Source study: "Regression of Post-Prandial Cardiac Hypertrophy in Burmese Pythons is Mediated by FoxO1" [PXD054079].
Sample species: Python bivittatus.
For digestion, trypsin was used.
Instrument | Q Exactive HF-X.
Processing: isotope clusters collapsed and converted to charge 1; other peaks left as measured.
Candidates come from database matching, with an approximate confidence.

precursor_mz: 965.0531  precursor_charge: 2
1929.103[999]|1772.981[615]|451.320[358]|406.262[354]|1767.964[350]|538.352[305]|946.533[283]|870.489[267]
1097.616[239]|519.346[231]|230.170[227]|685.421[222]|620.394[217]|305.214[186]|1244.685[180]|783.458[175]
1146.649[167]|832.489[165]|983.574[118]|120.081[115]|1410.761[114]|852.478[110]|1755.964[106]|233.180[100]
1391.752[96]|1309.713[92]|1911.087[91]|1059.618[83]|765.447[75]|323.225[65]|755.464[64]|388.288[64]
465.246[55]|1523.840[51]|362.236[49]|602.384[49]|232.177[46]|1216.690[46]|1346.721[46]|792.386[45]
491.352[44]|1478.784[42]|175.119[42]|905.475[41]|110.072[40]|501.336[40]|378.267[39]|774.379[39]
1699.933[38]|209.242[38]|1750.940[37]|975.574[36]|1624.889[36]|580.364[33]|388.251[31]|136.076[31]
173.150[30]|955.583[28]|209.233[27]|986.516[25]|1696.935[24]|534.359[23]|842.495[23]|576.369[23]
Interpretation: (+304.21)-TITYSINFFSK(+304.21)
Assignment confidence: 0.99
Chemical formula: C79[13C]14H143N15[15N]4O24; Calculated monoisotopic mass: 1928.0904 Da; Bonds covered: 10 of 10; Precursor neutral mass: 1928.092 Da; Order taken from the database: none
Peaks accounted for:
1929.103[999] [p]|1772.981[615] [?]|451.320[358] [y1]|406.262[354] [b1]|1767.964[350] [?]|538.352[305] [y2]|946.533[283] [y5]|870.489[267] [b5]
1097.616[239] [b7]|519.346[231] [b2]|230.170[227] [?]|685.421[222] [y3]|620.394[217] [b3]|305.214[186] [tag ion]|1244.685[180] [b8]|783.458[175] [b4]
1146.649[167] [y7]|832.489[165] [y4]|983.574[118] [b6]|120.081[115] [Imm-F]|1410.761[114] [y9]|852.478[110] [b5-H2O]|1755.964[106] [?]|233.180[100] [?]
1391.752[96] [b9]|1309.713[92] [y8]|1911.087[91] [?]|1059.618[83] [y6]|765.447[75] [b4-H2O]|323.225[65] [?]|755.464[64] [a4]|388.288[64] [?]
465.246[55] [?]|1523.840[51] [y10]|362.236[49] [?]|602.384[49] [b3-H2O]|232.177[46] [?]|1216.690[46] [a8]|1346.721[46] [?]|792.386[45] [?]
491.352[44] [a2]|1478.784[42] [b10]|175.119[42] [?]|905.475[41] [?]|110.072[40] [?]|501.336[40] [b2-H2O]|378.267[39] [a1]|774.379[39] [?]
1699.933[38] [?]|209.242[38] [?]|1750.940[37] [?]|975.574[36] [?]|1624.889[36] [?]|580.364[33] [?]|388.251[31] [?]|136.076[31] [Imm-Y]
173.150[30] [?]|955.583[28] [a6]|209.233[27] [?]|986.516[25] [?]|1696.935[24] [?]|534.359[23] [?]|842.495[23] [a5]|576.369[23] [?]